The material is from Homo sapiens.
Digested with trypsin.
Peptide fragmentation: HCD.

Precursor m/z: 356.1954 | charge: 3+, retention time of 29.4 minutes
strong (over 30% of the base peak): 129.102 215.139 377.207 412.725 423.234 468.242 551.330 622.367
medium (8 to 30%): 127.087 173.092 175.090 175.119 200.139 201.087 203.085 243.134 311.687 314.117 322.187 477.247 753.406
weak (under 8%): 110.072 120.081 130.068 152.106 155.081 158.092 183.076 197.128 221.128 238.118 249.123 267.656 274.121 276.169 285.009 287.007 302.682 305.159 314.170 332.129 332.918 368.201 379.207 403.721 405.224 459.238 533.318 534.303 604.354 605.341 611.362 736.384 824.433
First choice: LEAMAKTFR - high
Mods: none
Mass error: +0.3 ppm
From protein: Calpain-13 (CAPN13, Q6MZZ7)
Protein's organism: Homo sapiens
Order taken from the database: none
Peak identities:
120.081 → imm F
158.092 → y1-NH3
173.092 → internal EA-CO
175.090 → internal AM-CO
175.119 → y1
183.076 → internal EA-H2O
200.139 → internal AK
201.087 → internal EA
203.085 → internal AM
215.139 → a2
221.128 → internal TF-CO
243.134 → b2
249.123 → internal TF
267.656 → y4-NH3^2
274.121 → internal AMA
276.169 → y4^2
302.682 → y5-H2O^2
305.159 → y2-NH3
311.687 → y5^2
314.117 → internal EAM-H2O
314.170 → b3
322.187 → y2
332.129 → internal EAM
368.201 → y6-H2O^2
377.207 → y6^2
403.721 → y7-H2O^2
405.224 → y3-H2O
412.725 → y7^2
423.234 → y3
468.242 → y8-H2O^2
477.247 → y8^2
533.318 → y4-H2O
534.303 → y4-NH3
551.330 → y4
604.354 → y5-H2O
605.341 → y5-NH3
622.367 → y5
736.384 → y6-NH3
753.406 → y6